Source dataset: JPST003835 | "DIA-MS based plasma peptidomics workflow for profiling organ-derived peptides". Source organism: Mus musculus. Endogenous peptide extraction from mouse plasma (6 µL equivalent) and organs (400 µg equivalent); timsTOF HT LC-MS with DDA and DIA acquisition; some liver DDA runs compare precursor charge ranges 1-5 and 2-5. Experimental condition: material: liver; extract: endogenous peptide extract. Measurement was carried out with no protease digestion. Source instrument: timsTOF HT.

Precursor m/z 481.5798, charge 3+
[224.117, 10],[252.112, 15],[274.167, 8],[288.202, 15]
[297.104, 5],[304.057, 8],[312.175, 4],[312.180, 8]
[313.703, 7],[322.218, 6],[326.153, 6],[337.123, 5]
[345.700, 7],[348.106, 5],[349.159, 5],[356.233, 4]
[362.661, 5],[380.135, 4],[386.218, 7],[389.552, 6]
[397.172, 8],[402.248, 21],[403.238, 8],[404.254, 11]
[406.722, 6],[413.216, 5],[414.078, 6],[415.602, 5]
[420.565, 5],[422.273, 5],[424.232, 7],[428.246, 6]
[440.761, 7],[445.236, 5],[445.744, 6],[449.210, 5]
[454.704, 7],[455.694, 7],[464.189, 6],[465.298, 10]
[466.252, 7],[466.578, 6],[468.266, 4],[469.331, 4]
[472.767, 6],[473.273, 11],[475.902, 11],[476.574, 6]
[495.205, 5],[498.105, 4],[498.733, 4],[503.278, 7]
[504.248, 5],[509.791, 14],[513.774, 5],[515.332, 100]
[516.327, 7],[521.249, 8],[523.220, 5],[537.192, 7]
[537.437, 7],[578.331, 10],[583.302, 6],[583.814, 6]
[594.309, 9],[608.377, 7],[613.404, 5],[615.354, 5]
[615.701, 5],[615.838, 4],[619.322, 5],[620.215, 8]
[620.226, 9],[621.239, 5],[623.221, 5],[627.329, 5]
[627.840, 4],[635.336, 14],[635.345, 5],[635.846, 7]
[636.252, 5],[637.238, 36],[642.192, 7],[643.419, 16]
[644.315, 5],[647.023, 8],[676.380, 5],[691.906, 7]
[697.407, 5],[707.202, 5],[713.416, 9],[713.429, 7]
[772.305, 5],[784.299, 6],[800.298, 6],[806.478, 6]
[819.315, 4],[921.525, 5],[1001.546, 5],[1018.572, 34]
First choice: [Acetyl]-MNHPDYKLNLR (high, 99%)
Formula: C63H99N19O18S; Error: +2.7 ppm; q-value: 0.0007; Protein: DIS3-like exonuclease 2 (Dis3l2, Q8CI75); Position in protein: 1-11; Protein's organism: Mus musculus; Precursor neutral mass: 1441.718 Da; Order taken from the database: N2-H3, L10-R11
Interpreted peaks: 288.202: y2, 402.248: y3, 515.332: y4, 643.419: y5, 322.218: y5++, 806.478: y6, 921.525: y7, 1018.572: y8, 509.791: y8++, 635.336: y10++, 637.238: b5, 800.298: b6, 521.249: b8++, 313.703: y5-NH3++, 1001.546: y8-NH3, 620.215: b5-NH3, 455.694: b7-H2O++, 397.172: a3, 475.902: parent-NH3+++, 356.233: KLN internal, 464.189: NHPD internal, 504.248: PDYK internal